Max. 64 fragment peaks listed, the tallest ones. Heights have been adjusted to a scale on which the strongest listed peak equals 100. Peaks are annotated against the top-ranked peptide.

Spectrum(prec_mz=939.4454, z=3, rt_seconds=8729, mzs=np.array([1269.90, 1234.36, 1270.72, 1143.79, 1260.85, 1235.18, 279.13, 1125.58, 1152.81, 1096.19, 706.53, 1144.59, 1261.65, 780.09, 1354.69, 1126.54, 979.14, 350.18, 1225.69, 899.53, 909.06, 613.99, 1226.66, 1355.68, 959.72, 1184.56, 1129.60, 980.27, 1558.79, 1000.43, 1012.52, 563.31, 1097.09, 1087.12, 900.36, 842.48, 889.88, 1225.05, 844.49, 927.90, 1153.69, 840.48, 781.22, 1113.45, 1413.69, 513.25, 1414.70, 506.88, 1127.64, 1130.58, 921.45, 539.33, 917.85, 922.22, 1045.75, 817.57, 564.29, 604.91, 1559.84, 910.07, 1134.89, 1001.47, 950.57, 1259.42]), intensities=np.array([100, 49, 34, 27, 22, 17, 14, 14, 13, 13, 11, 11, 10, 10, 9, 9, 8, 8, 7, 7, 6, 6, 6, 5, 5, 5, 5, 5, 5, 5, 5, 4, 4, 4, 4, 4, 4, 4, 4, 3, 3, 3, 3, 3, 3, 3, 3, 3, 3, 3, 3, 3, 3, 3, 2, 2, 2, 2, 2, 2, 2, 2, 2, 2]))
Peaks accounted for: 279.13 = y2, 350.18 = y3, 513.25 = y4, 842.48 = y7, 899.53 = y8, 1000.43 = y9, 1129.60 = y10, 539.33 = b2, 1012.52 = b6, 1125.58 = b7, 1226.66 = b8, 1354.69 = b9, 706.53 = b10^2, 1558.79 = b11, 780.09 = b11^2, 844.49 = b12^2, 909.06 = b13^2, 1096.19 = b17^2, 1152.81 = b18^2, 1234.36 = b19^2, 1269.90 = b20^2, 950.57 = b14-H2O^2, 979.14 = b15-H2O^2, 1143.79 = b18-H2O^2, 1225.05 = b19-H2O^2, 1260.85 = b20-H2O^2, 900.36 = y8 M+1, 1001.47 = y9 M+1, 1126.54 = b7 M+1, 1130.58 = y10 M+1, 1355.68 = b9 M+1, 1559.84 = b11 M+1
Peptide: [TMTpro]-AYSQEEITQGFEETGDTLYAPY
Conf.: 90%
Also possible: none in contention
Mods: a TMTpro tag on the N-terminus; Calculated mass: 2815.3037 Da; Share of listed intensity explained: 69%; Backbone bonds with an ion: 15 of 21; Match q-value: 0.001; Taxon: Homo sapiens; Precursor neutral mass: 2815.314 Da; Order not shown by the fragments: A1-Y2, S3-E6, D16-T17, P21-Y22

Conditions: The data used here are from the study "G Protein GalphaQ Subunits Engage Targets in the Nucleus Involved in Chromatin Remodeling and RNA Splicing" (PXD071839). Sample: Homo sapiens. Proximity labeling screen to identify signaling partners of the G protein alpha subunit Galphaq in HEK293A cells using TurboID fused to wild-type or constitutively active (Q209L) Galphaq, with a plasma membrane-targeted TurboID-CaaX as a non-specific control, each in triplicate. Biotinylated proteins were captured by streptavidin and quantified by TMT10plex multiplexed LC-MS/MS. Proteolysis: trypsin. Data were collected with CID fragmentation on Orbitrap Fusion. Expect fragment mass errors of up to 0.5 m/z.